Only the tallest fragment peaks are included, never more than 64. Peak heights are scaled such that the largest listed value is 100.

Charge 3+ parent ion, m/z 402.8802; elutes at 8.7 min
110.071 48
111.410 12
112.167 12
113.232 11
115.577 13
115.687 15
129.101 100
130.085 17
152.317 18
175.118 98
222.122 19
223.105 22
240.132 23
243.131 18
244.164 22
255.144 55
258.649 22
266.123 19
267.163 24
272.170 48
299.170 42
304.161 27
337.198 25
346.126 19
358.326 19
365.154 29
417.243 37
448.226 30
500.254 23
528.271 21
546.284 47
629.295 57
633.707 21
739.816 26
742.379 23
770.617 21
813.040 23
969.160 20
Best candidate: KAHQIENNPR 99%
Mods: none | Error: -6.4 ppm | Cleavages seen: 6 of 9 | Residues the ladder does not order: K1-H3
Peak annotations: [(110.071, "imm. H"), (175.118, "y1"), (255.144, "y2-NH3"), (272.170, "y2"), (337.198, "b3"), (448.226, "b4-NH3"), (500.254, "y4"), (629.295, "y5"), (742.379, "y6")]

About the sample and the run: The peptides come from proteins digested with trypsin. Instrument: Orbitrap Fusion Lumos; fragmentation: HCD.